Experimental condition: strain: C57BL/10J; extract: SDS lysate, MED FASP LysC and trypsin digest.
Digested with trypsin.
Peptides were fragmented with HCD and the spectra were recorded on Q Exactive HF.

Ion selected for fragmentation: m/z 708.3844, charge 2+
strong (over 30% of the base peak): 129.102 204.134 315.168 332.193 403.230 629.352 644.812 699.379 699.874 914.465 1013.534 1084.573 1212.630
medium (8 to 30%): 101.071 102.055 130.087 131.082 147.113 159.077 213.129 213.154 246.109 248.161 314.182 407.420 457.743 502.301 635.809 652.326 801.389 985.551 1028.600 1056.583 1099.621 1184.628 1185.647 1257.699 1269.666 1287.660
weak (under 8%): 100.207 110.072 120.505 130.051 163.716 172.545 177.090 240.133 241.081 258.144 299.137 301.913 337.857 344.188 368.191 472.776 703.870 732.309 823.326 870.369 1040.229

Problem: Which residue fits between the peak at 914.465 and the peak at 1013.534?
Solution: The residue matching the gap of 99.069 is valine (V), residue mass 99.068.

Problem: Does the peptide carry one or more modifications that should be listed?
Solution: No modifications to list.

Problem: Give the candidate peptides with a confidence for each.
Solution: SASAAQRELVAQGK
Reliability: 99%
Other contenders: none

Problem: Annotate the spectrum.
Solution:
Q immonium: 101.07
E immonium: 102.06
y1-H2O: 129.10
y1-NH3: 130.09
a2: 131.08
y1: 147.11
b2: 159.08
y2: 204.13
b3: 246.11
b4-H2O: 299.14
y3-H2O: 314.18
y3-NH3: 315.17
y3: 332.19
y4: 403.23
b9++: 457.74
y5: 502.30
y12++: 629.35
p-H2O++: 699.38
p-NH3++: 699.87
b8: 801.39
b9: 914.47
b10: 1013.53
y9: 1028.60
a11: 1056.58
b11: 1084.57
y10: 1099.62
b12: 1212.63
y12: 1257.70
b13: 1269.67

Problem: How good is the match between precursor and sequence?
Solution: A theoretical m/z of 708.3837 puts the error at +1.0 ppm.